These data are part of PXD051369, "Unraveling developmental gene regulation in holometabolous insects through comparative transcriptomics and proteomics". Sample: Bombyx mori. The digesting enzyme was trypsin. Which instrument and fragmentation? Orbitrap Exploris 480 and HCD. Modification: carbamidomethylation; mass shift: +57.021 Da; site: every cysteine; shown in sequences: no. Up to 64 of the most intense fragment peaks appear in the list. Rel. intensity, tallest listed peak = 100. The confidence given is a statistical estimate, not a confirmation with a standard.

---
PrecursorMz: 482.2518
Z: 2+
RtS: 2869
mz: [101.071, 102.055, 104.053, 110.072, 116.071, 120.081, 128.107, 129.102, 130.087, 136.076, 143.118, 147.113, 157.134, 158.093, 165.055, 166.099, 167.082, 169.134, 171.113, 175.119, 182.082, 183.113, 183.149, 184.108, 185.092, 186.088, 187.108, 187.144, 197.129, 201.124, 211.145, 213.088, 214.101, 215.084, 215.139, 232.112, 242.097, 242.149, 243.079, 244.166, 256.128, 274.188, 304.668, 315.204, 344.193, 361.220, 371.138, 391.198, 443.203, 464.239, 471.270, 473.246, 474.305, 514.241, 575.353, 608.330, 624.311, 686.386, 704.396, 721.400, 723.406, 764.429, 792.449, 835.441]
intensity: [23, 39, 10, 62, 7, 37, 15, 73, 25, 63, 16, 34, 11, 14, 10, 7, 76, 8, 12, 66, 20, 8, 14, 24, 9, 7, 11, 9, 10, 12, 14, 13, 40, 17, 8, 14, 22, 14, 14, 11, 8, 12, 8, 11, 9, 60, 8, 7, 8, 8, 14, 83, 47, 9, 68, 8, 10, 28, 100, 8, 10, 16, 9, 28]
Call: QMETLSVR
ID confidence: 99%
Other candidates: none
Chemical formula: C39H70N12O14S; Calculated mass: 962.4855 Da; Share of listed intensity explained: 48%; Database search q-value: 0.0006; From protein: Vitellogenin domain-containing protein (101743290, A0A8R2M810); Organism: Bombyx mori
Explained peaks: y6 (704.396); precursor-H2O 2+ (473.246); y5 (575.353); y1 (175.119); y3 (361.220); y4 (474.305); immonium E (102.055); y6-H2O (686.386); y7 (835.441); a1 (101.071); b2-H2O (242.097); b2-NH3 (243.079); y1-NH3 (158.093); a2 (232.112); y2 (274.188); internal-LS (201.124); internal-SV (187.108); immonium M (104.053); internal-TL-H2O (197.129); internal-TL-CO (187.144); y3-NH3 (344.193); internal-LS-H2O (183.113); internal-TL (215.139); b3-H2O (371.138)